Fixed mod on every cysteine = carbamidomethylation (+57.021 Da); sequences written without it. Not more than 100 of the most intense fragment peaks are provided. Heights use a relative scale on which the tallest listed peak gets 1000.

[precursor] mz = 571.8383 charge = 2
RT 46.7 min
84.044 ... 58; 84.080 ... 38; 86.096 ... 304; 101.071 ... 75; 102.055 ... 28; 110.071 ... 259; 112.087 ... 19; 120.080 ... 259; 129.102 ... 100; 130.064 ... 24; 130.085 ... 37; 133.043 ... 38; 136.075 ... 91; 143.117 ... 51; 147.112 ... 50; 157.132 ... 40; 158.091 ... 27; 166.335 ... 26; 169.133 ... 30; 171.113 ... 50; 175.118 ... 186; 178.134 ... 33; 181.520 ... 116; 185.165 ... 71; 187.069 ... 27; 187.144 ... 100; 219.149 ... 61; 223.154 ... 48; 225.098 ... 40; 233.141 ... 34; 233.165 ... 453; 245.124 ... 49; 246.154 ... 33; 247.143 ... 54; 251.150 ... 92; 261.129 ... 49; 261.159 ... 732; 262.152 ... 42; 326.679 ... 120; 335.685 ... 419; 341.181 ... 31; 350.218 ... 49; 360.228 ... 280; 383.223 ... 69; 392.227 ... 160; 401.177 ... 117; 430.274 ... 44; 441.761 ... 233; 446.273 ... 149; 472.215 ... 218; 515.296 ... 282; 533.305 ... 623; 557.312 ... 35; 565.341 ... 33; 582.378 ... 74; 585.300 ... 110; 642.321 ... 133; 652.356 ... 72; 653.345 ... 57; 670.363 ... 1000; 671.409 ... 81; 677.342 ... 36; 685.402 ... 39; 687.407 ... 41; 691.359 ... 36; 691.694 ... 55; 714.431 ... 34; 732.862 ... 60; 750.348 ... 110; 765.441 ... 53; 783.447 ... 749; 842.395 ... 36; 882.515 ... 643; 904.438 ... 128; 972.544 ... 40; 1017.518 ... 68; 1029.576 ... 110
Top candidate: IFVLHSAISR
Certainty: 99%
Next best: none close
Modifications: none | Formula: C53H87N15O13 | Monoisotopic mass: 1141.6608 Da | Mass error: +1.1 ppm | Neutral mass: 1141.662 Da
Fragment annotation:
| m/z | ion |
|---|---|
| 86.096 | immonium L/I |
| 110.071 | immonium H |
| 112.087 | immonium R-17 |
| 120.080 | immonium F |
| 158.091 | y1-17 |
| 175.118 | y1 |
| 219.149 | internal FV-28 |
| 223.154 | internal LH-28 |
| 225.098 | internal HS |
| 233.165 | a2 |
| 245.124 | y2-17 |
| 247.143 | internal FV |
| 251.150 | internal LH |
| 261.159 | b2 |
| 262.152 | y2 |
| 326.679 | y6-18(2+) |
| 335.685 | y6(2+) |
| 350.218 | internal VLH |
| 360.228 | b3 |
| 383.223 | y7-18(2+) |
| 392.227 | y7(2+) |
| 441.761 | y8(2+) |
| 446.273 | y4 |
| 515.296 | y9(2+) |
| 533.305 | y5 |
| 652.356 | y6-18 |
| 670.363 | y6 |
| 765.441 | y7-18 |
| 783.447 | y7 |
| 882.515 | y8 |
| 1029.576 | y9 |

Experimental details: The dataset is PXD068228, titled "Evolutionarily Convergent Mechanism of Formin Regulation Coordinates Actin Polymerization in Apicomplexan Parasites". Sample: Toxoplasma gondii ME49. The digest was prepared with trypsin. Spectra were acquired on Orbitrap Eclipse.